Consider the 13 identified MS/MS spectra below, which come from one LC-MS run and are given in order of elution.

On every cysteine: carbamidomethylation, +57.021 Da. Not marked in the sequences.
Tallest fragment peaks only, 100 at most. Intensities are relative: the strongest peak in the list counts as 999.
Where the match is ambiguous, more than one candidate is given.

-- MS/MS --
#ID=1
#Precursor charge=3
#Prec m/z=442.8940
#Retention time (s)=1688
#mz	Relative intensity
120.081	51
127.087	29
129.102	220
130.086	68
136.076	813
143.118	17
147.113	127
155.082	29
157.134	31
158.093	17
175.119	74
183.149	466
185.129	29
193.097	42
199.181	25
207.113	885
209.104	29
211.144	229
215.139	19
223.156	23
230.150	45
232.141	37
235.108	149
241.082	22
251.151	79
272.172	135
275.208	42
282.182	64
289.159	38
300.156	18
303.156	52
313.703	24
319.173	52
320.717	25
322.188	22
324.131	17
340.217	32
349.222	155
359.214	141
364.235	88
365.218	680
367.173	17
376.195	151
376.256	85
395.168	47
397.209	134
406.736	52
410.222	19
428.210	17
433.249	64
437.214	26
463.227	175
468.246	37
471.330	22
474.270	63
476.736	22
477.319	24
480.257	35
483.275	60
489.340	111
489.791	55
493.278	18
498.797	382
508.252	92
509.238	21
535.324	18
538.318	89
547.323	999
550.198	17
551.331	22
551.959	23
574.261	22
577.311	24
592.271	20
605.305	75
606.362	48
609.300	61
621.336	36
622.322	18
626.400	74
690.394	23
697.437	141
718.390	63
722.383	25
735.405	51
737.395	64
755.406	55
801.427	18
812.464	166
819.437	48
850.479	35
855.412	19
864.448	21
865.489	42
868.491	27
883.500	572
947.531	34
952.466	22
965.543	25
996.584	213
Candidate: IIHLEEESGSGR, probable, 90%
Theoretical neutral mass: 1325.6575 Da
Backbone bonds with an ion: 9 of 11
Fragment matches: y1 = 175.119; y2 = 232.141; y3 = 319.173; y4 = 376.195; y5 = 463.227; y6 = 592.271; b3 = 364.235; b4 = 477.319; b5 = 606.362; b6 = 735.405; b7 = 864.448; y1-NH3 = 158.093; y6-H2O = 574.261; a2 = 199.181; precursor-NH3+++ = 437.214
Probably mixed in: AYPLADAHLTKK/3 at m/z 443.25, with y1 = 147.113; b2 = 235.108; y2 = 275.208; y3 = 376.256; y4 = 489.340; y5 = 626.400; y6 = 697.437; y7 = 812.464; y8 = 883.500; y9 = 996.584

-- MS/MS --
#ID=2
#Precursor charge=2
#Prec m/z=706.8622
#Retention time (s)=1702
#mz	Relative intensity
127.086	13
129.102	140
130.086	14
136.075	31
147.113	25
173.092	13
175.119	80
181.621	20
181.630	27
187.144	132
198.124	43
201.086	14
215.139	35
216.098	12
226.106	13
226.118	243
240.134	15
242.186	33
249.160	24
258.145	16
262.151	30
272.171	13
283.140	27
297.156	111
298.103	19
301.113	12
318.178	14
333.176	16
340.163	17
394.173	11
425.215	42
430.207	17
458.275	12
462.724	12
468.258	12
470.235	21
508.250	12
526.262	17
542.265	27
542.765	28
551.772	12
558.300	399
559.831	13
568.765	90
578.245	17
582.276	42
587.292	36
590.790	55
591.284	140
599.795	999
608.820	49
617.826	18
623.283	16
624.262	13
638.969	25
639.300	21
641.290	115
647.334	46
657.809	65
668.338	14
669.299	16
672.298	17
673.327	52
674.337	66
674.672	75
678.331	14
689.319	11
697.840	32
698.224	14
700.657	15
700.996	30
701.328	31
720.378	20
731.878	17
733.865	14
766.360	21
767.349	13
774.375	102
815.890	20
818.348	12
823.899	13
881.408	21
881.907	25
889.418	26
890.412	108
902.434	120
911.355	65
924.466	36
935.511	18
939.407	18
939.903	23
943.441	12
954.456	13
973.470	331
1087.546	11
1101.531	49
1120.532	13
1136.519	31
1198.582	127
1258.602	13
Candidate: TLPQAQTDPAQSR, confident, 99%
Theoretical neutral mass: 1411.7056 Da
Backbone bonds with an ion: 9 of 12
Fragment matches: y1 = 175.119; y2 = 262.151; y5 = 558.300; y6 = 673.327; y7 = 774.375; y8 = 902.434; y9 = 973.470; y10 = 1101.531; y11 = 1198.582; y11++ = 599.795; b2 = 215.139; y10-H2O++ = 542.265; y11-H2O++ = 590.790; y11-NH3++ = 591.284; y12-H2O++ = 647.334; a2 = 187.144; internal PQ-CO = 198.124; internal QS = 216.098; internal PQ = 226.118; internal PQA = 297.156; internal PQAQ = 425.215; internal PQAQT = 526.262; internal PQAQTD = 641.290; y10-H2O++ 13C = 542.765

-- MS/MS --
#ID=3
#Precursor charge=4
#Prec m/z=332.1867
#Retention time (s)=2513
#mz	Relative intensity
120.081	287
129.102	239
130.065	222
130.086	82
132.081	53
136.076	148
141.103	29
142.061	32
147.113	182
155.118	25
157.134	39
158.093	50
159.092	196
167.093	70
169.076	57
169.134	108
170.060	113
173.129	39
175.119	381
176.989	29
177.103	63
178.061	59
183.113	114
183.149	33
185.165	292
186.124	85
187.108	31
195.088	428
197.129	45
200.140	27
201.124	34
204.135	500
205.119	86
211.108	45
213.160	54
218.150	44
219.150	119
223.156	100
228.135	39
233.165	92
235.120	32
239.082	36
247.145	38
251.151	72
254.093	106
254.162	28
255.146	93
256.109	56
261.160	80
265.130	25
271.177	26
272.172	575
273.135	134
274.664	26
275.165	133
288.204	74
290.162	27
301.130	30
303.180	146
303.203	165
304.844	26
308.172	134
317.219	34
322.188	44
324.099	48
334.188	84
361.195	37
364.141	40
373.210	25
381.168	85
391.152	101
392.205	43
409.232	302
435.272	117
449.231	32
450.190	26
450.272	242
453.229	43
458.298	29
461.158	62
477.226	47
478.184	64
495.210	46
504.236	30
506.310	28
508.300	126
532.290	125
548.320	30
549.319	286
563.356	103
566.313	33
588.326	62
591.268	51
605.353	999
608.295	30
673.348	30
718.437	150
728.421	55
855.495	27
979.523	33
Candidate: LNWGHIPVHPR, confident, 99%
Theoretical neutral mass: 1324.7153 Da
Backbone bonds with an ion: 9 of 10
Species: Cricetulus griseus
Fragment matches: y1 = 175.119; y2 = 272.172; y3 = 409.232; y3++ = 205.119; y4 = 508.300; y5 = 605.353; y5++ = 303.180; y6 = 718.437; y7 = 855.495; y8+++ = 304.844; b2 = 228.135; b5 = 608.295; b6++ = 361.195; y1-NH3 = 158.093; y2-H2O = 254.162; y2-NH3 = 255.146; y3-NH3 = 392.205; y5-NH3 = 588.326; b2-NH3 = 211.108; b4-H2O = 453.229; b5-NH3 = 591.268; a2 = 200.140; internal GHI = 308.172; internal PVH = 334.188; internal WGH = 381.168; internal NWGH = 495.210; imm(W) = 159.092

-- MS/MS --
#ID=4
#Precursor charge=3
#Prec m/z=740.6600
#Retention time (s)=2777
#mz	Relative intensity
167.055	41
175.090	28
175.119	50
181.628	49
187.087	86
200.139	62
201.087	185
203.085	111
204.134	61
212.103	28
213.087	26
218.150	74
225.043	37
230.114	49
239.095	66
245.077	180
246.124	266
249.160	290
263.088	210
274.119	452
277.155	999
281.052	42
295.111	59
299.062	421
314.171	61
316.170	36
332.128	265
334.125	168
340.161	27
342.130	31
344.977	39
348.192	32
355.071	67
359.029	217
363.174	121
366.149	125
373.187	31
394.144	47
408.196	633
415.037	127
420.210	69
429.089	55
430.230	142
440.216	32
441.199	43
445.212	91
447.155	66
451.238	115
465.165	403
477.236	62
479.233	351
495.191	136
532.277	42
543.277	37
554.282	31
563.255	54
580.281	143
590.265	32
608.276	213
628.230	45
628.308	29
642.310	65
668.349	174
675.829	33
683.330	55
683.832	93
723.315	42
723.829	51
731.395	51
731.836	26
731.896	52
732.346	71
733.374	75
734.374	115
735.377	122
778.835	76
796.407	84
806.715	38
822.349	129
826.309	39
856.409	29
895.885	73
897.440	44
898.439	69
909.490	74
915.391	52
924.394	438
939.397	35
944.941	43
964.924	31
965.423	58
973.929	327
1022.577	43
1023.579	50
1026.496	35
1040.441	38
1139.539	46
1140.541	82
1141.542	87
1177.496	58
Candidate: SWVGFSGGQHHTICMDSEGK, confident, 99%
Theoretical neutral mass: 2218.9524 Da
Backbone bonds with an ion: 11 of 19
Species: Cricetulus griseus
Fragment matches: y2 = 204.134; y4 = 420.210; y7 = 826.309; y8 = 939.397; y9 = 1040.441; y10 = 1177.496; y14++ = 778.835; y15++ = 822.349; y16++ = 895.885; y17++ = 924.394; y18++ = 973.929; b2 = 274.119; b3 = 373.187; y17-H2O++ = 915.391; y18-H2O++ = 964.924; y18-NH3++ = 965.423; a2 = 246.124
Probably mixed in: QTEVLLQPNPNAR/2 at m/z 740.40, with y1 = 175.119; b2 = 230.114; y6 = 668.349; y7 = 796.407; y8 = 909.490; y9 = 1022.577

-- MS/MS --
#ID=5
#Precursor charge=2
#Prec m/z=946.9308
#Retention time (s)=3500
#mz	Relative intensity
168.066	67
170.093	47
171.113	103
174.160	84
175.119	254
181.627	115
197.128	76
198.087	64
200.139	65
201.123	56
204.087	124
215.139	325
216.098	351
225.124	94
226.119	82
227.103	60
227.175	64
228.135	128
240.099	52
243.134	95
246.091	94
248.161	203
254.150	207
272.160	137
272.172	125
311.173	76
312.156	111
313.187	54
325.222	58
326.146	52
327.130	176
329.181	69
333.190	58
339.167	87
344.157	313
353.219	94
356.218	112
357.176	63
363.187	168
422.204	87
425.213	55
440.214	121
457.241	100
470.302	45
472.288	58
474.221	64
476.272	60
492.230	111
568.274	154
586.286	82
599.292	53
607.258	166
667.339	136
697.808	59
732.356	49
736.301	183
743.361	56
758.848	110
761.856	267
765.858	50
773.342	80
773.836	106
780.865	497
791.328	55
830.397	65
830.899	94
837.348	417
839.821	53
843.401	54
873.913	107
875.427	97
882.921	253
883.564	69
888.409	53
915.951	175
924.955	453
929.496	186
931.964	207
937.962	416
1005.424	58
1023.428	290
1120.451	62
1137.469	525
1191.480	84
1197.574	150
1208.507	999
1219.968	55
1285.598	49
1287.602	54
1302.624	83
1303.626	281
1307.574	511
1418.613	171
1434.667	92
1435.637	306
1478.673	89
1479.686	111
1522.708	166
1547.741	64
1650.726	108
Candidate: EISQQVANWTEDEDTK, confident, 99%
Theoretical neutral mass: 1891.8436 Da
Backbone bonds with an ion: 12 of 15
Fragment matches: y2 = 248.161; y3 = 363.187; y4 = 492.230; y5 = 607.258; y6 = 736.301; y7 = 837.348; y8 = 1023.428; y9 = 1137.469; y10 = 1208.507; y11 = 1307.574; y12 = 1435.637; y14 = 1650.726; b2 = 243.134; b5 = 586.286; y4-H2O = 474.221; y8-H2O = 1005.424; y9-NH3 = 1120.451; y10-NH3 = 1191.480; y12-NH3 = 1418.613; y13-H2O++ = 773.342; y13-NH3++ = 773.836; b2-H2O = 225.124; b3-H2O = 312.156; b4-H2O = 440.214; b5-H2O = 568.274; b6-H2O = 667.339; a2 = 215.139; internal ISQ-H2O = 311.173; internal SQQ-H2O = 326.146; internal ISQ = 329.181; internal SQQ = 344.157; internal ISQQ = 457.241

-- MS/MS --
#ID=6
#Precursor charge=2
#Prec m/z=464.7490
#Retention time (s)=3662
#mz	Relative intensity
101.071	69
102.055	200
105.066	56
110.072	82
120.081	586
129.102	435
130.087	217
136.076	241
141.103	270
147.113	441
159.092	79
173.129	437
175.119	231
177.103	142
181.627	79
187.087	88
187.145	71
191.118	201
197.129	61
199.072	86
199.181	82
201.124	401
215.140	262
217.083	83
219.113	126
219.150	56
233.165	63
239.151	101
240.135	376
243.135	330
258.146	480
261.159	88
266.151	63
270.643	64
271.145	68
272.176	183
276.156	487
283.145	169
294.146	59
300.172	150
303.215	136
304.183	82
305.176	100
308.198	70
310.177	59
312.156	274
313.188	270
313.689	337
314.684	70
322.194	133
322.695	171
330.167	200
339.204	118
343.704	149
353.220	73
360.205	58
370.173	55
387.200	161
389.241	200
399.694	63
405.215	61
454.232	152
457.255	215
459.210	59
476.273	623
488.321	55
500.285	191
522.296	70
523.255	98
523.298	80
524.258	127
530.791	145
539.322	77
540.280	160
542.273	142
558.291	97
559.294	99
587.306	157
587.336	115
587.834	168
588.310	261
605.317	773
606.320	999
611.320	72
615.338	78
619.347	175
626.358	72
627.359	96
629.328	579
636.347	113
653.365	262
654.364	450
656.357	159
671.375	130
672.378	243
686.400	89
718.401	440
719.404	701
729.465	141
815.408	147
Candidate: LWEIPDR, probable, 90%
Theoretical neutral mass: 927.4814 Da
Backbone bonds with an ion: 5 of 6
Species: Cricetulus griseus
Fragment matches: y1 = 175.119; y3 = 387.200; y4 = 500.285; y5 = 629.328; y6 = 815.408; b2 = 300.172; y3-NH3 = 370.173; y5-H2O = 611.320; y6-NH3++ = 399.694; a2 = 272.176; imm(E) = 102.055; imm(W) = 159.092
Probably mixed in: QKVDSLLESLEK/3 at m/z 463.59, with y1 = 147.113; y2 = 276.156; y3 = 389.241; y4 = 476.273; b5 = 558.291; y5 = 605.317; b6 = 671.375; y6 = 718.401

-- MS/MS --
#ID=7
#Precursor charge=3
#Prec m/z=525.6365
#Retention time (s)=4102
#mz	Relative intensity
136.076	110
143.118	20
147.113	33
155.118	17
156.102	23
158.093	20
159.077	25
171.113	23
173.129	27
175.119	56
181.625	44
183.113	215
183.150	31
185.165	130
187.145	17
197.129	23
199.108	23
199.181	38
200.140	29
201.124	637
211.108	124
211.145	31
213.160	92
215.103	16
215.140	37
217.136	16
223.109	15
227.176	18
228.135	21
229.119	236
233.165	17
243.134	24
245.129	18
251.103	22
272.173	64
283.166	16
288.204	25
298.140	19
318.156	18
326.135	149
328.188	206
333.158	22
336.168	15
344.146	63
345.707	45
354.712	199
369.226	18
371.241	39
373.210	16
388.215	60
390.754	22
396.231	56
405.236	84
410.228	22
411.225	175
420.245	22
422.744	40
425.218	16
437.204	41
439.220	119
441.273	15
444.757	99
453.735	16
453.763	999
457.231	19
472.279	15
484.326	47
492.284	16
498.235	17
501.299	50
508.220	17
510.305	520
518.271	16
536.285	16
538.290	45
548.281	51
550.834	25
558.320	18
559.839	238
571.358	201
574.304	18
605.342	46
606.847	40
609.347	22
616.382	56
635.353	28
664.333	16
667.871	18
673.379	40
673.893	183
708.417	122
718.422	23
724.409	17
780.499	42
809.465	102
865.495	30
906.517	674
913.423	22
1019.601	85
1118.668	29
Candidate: EVDIVLPTHSIVPR, confident, 99%
Theoretical neutral mass: 1573.8828 Da
Backbone bonds with an ion: 12 of 13
Fragment matches: y1 = 175.119; y2 = 272.173; y3 = 371.241; y4 = 484.326; y5 = 571.358; y6 = 708.417; y6++ = 354.712; y7 = 809.465; y7++ = 405.236; y8 = 906.517; y8++ = 453.763; y9 = 1019.601; y9++ = 510.305; y10 = 1118.668; y10++ = 559.839; y11++ = 616.382; y12++ = 673.893; b2 = 229.119; b3 = 344.146; b4 = 457.231; y1-NH3 = 158.093; y6-H2O++ = 345.707; y7-H2O++ = 396.231; y8-H2O++ = 444.757; y9-H2O++ = 501.299; y10-H2O++ = 550.834; b2-H2O = 211.108; b3-H2O = 326.135; b4-H2O = 439.220; b5-H2O = 538.290; a2 = 201.124; internal PT-CO = 171.113; internal LP-CO = 183.150; internal IV-CO = 185.165; internal VP = 197.129; internal PT = 199.108; internal LP = 211.145; internal IV = 213.160; internal VD = 215.103; internal PTH-H2O = 318.156; internal VDI = 328.188; internal PTH = 336.168; internal DIVL = 441.273; internal PTHSI = 536.285; internal PTHSIV = 635.353

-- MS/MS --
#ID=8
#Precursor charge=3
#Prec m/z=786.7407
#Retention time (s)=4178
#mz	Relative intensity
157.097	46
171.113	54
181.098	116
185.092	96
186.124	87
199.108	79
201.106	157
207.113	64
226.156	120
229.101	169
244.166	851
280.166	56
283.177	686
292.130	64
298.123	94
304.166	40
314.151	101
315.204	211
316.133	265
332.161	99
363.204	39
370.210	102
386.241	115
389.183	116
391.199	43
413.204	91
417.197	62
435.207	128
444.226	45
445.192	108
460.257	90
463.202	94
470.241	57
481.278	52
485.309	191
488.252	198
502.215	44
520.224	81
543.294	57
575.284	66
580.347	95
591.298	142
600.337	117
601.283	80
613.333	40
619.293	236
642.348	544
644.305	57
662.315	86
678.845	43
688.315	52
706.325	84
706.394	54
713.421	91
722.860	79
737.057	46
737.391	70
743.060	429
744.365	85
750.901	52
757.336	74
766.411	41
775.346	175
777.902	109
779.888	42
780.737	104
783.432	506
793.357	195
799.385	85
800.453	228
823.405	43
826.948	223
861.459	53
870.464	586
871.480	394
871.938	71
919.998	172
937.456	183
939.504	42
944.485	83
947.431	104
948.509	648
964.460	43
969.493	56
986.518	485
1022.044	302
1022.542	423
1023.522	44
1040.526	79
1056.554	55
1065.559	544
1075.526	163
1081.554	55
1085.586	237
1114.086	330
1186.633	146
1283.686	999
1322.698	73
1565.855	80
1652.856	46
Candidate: MPSFGVSSPGKPTVDASLDVAAPK, confident, 99%
Theoretical neutral mass: 2357.1937 Da
Backbone bonds with an ion: 21 of 23
Species: Cricetulus griseus
Fragment matches: y2 = 244.166; y3 = 315.204; y4 = 386.241; y5 = 485.309; y6 = 600.337; y7 = 713.421; y8 = 800.453; y10 = 986.518; y11 = 1085.586; y11++ = 543.294; y12 = 1186.633; y13 = 1283.686; y13++ = 642.348; y14++ = 706.394; y16 = 1565.855; y16++ = 783.432; y17++ = 826.948; y18++ = 870.464; y19++ = 919.998; y20++ = 948.509; y21++ = 1022.044; y22++ = 1065.559; y23++ = 1114.086; y23+++ = 743.060; b2 = 229.101; b3 = 316.133; b4 = 463.202; b5 = 520.224; b6 = 619.293; b7 = 706.325; b8 = 793.357; b10 = 947.431; b11 = 1075.526; b15++ = 744.365; b16++ = 779.888; b17++ = 823.405; b19++ = 937.456; y2-H2O = 226.156; y10-NH3 = 969.493; y18-H2O++ = 861.459; y20-H2O++ = 939.504; y22-H2O++ = 1056.554; b3-H2O = 298.123; b4-H2O = 445.192; b5-H2O = 502.215; b6-H2O = 601.283; b7-H2O = 688.315; b8-H2O = 775.346; a2 = 201.106; a4 = 435.207; a6 = 591.298; precursor-H2O+++ = 780.737; internal GV = 157.097; internal VA = 171.113; internal PT-H2O = 181.098; internal PS = 185.092; internal GK = 186.124; internal PT = 199.108; internal PGK = 283.177; internal SFG = 292.130; internal FGV = 304.166; internal PSF-H2O = 314.151; internal PSF = 332.161; internal SPGK = 370.210; internal PSFG = 389.183; internal SFGV = 391.199; internal PTVD = 413.204; internal PGKPT = 481.278; internal PSFGV = 488.252; internal PSFGVS = 575.284; internal PGKPTV = 580.347; y21++ 13C = 1022.542

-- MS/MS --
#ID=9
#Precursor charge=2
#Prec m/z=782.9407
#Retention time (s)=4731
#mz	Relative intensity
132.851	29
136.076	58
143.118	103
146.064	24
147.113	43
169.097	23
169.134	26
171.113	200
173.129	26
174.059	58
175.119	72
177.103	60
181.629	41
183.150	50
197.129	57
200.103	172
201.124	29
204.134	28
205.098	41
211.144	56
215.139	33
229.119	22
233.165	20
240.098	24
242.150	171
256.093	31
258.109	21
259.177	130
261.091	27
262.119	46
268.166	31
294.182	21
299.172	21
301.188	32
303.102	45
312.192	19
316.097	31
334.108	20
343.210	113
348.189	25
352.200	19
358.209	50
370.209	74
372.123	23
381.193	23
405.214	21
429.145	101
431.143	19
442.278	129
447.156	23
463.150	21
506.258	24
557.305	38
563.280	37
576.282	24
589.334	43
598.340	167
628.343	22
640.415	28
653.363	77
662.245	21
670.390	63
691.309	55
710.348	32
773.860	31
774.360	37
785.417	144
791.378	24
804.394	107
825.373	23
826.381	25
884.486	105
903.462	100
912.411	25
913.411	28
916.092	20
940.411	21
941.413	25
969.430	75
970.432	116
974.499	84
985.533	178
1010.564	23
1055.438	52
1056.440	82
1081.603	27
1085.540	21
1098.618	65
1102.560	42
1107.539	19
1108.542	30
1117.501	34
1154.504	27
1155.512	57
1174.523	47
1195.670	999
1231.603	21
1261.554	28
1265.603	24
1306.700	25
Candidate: GLAQPLTVDLDVPAR, confident, 99%
Theoretical neutral mass: 1563.8621 Da
Backbone bonds with an ion: 12 of 14
Species: Cricetulus griseus
Fragment matches: y1 = 175.119; y3 = 343.210; y4 = 442.278; y5 = 557.305; y6 = 670.390; y7 = 785.417; y8 = 884.486; y9 = 985.533; y10 = 1098.618; y11 = 1195.670; y11++ = 598.340; b2 = 171.113; b3 = 242.150; b4 = 370.209; y6-NH3 = 653.363; y11-H2O++ = 589.334; y12-NH3 = 1306.700; b4-H2O = 352.200; a2 = 143.118; internal PA = 169.097; internal VP-CO = 169.134; internal TV-CO = 173.129; internal PL-CO = 183.150; internal VP = 197.129; internal AQ = 200.103; internal TV = 201.124; internal PL = 211.144; internal LT = 215.139; internal DL = 229.119; internal VPA = 268.166; internal PLT-H2O = 294.182; internal PLT = 312.192

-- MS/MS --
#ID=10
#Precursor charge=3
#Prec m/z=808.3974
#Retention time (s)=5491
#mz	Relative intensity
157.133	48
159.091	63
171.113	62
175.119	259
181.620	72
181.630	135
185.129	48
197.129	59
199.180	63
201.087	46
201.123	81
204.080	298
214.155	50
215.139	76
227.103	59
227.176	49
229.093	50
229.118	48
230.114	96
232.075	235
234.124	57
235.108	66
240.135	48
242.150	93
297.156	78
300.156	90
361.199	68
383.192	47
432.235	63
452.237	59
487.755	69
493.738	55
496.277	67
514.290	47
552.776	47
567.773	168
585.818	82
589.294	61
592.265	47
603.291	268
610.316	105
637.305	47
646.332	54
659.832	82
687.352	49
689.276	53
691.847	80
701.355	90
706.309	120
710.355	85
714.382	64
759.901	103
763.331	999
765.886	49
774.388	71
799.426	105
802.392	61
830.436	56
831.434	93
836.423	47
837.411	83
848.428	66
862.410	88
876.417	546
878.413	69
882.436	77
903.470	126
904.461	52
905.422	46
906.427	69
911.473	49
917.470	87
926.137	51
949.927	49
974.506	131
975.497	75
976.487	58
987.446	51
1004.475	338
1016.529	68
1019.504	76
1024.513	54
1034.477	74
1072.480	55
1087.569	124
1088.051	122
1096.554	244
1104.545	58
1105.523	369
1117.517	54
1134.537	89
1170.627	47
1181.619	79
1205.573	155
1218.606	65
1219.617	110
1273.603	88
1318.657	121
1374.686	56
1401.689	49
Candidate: CAPAQLHGALDALTQLGNCAWR, confident, 99%
Theoretical neutral mass: 2422.1634 Da
Backbone bonds with an ion: 14 of 21
Fragment matches: y1 = 175.119; y2 = 361.199; y3 = 432.235; y4 = 592.265; y5 = 706.309; y6 = 763.331; y7 = 876.417; y8 = 1004.475; y9 = 1105.523; y10 = 1218.606; y20++ = 1096.554; b2 = 232.075; b9 = 906.427; b10 = 1019.504; b11 = 1134.537; b11++ = 567.773; b12 = 1205.573; b12++ = 603.291; b13 = 1318.657; b13++ = 659.832; b14++ = 710.355; b15++ = 774.388; y8-NH3 = 987.446; y20-NH3++ = 1088.051; b11-NH3 = 1117.517; b14-H2O = 1401.689; b14-H2O++ = 701.355; a2 = 204.080; precursor-H2O+++ = 802.392; internal AL-CO = 157.133; internal LG = 171.113; internal AL = 185.129; internal LT-H2O = 197.129; internal LD-CO = 201.123; internal QL-CO = 214.155; internal LT = 215.139; internal LD = 229.118; internal TQ = 230.114; internal APA = 240.135; internal QL = 242.150; internal PAQ = 297.156; internal ALD = 300.156; imm(W) = 159.091

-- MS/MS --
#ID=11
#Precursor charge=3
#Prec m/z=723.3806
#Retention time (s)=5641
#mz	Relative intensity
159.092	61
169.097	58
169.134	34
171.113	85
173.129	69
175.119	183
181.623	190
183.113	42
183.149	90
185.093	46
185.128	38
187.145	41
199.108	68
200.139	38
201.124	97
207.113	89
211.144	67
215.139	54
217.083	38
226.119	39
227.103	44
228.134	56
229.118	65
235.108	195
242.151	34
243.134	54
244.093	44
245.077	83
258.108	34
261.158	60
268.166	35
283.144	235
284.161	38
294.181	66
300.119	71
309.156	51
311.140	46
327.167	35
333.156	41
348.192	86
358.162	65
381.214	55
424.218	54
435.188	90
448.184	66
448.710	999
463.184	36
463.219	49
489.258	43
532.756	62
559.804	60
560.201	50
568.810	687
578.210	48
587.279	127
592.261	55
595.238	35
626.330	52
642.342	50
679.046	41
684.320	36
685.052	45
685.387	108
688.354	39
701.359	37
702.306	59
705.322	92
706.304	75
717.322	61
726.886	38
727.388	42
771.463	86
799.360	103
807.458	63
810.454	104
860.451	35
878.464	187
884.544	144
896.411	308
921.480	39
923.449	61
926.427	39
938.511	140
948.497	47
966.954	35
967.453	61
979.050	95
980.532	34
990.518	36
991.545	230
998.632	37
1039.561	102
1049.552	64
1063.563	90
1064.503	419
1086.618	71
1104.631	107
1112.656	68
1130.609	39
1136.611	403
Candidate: TPTVPDLPGLLPAPPDGPEER, confident, 99%
Theoretical neutral mass: 2167.1161 Da
Backbone bonds with an ion: 10 of 20
Fragment matches: y1 = 175.119; y5 = 587.279; y6 = 702.306; y7 = 799.360; y8 = 896.411; y8++ = 448.710; y9 = 967.453; y10 = 1064.503; y10++ = 532.756; b2 = 199.108; b9 = 878.464; b10 = 991.545; b11 = 1104.631; b4-H2O = 381.214; b9-H2O = 860.451; b11-H2O = 1086.618; a2 = 171.113; internal LPG = 268.166

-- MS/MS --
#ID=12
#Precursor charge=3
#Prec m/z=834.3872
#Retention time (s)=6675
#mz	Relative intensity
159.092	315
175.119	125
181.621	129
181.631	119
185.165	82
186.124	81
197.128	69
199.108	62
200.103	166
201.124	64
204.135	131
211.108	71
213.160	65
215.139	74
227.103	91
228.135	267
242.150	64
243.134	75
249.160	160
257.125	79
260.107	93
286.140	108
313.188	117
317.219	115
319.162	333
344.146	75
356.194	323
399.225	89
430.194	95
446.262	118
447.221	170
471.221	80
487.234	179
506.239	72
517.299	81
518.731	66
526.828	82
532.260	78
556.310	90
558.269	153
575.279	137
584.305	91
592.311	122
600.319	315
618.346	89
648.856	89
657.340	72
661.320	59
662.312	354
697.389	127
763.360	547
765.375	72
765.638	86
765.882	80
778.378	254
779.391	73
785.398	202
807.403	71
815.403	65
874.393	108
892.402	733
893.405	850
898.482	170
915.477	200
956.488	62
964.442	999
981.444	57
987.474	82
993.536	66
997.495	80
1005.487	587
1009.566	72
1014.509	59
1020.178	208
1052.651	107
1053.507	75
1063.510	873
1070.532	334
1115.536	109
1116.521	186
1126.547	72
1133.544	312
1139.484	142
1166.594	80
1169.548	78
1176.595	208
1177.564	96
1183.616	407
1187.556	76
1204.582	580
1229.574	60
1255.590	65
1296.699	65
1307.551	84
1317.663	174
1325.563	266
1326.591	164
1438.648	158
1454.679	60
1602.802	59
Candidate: GGFPFSTLDCGWIVADCTAEGLK, probable, 95%
Theoretical neutral mass: 2500.1403 Da
Backbone bonds with an ion: 12 of 22
Species: Cricetulus griseus
Fragment matches: y3 = 317.219; y4 = 446.262; y5 = 517.299; y6 = 618.346; y7 = 778.378; y8 = 893.405; y9 = 964.442; y10 = 1063.510; y10++ = 532.260; y11 = 1176.595; b5 = 506.239; b8 = 807.403; b11 = 1139.484; b12 = 1325.563; b13 = 1438.648; b12-H2O = 1307.551; internal VAD = 286.140; internal IVAD = 399.225; internal PFSTLD = 661.320; imm(W) = 159.092

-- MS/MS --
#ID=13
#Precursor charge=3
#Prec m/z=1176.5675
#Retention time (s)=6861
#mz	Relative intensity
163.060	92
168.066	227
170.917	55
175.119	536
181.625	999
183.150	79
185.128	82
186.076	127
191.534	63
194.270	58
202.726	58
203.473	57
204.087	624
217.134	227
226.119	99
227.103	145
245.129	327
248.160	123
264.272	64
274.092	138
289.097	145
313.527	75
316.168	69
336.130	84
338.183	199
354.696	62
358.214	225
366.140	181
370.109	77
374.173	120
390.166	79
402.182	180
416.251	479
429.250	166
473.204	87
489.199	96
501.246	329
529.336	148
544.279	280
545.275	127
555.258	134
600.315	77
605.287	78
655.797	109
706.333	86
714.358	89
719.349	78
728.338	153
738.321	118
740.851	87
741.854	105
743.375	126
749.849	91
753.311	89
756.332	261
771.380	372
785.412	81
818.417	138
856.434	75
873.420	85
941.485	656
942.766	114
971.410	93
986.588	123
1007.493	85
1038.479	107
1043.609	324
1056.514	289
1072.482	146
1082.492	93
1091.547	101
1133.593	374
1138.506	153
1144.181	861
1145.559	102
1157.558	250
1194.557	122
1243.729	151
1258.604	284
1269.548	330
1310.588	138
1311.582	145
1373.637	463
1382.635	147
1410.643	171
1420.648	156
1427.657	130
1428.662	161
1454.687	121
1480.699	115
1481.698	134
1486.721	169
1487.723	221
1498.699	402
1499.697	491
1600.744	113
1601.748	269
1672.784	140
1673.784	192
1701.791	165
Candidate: ESHPGTFPPSFGSVAPFLADLDTTDGLGNVYYR, confident, 99%
Theoretical neutral mass: 3526.6681 Da
Backbone bonds with an ion: 17 of 32
Fragment matches: y1 = 175.119; y2 = 338.183; y3 = 501.246; y4 = 600.315; y5 = 714.358; y6 = 771.380; y8 = 941.485; y9 = 1056.514; y10 = 1157.558; y11 = 1258.604; y12 = 1373.637; y13 = 1486.721; y14 = 1601.748; y15 = 1672.784; b7 = 756.332; b14 = 1427.657; b15 = 1498.699; b15++ = 749.849; y20-H2O++ = 1091.547; b3-H2O = 336.130; b7-H2O = 738.321; b13-H2O = 1310.588; b13-H2O++ = 655.797; b15-H2O = 1480.699; b15-H2O++ = 740.851; a7 = 728.338; internal APF = 316.168; internal PFL = 358.214; internal APFL = 429.250; internal PFLAD = 544.279; b13-H2O 13C = 1311.582; b14 13C = 1428.662; b15-H2O 13C = 1481.698; y13 13C = 1487.723; b15 13C = 1499.697; y15 13C = 1673.784

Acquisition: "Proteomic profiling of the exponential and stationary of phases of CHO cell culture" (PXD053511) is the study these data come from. This one is from Cricetulus griseus. The sample: strain: CHO-K1GS (non-antibody producing); material: cell pellet; medium: CD FortiCHO with 4 mM L-glutamine; treatment: cycloheximide before harvest; dose: 100 µg/ml for 5 min; time: 96 h (exponential phase). Proteins were subjected to digestion with trypsin. The peptide ions were fragmented by HCD; the mass spectrometer was Orbitrap Eclipse.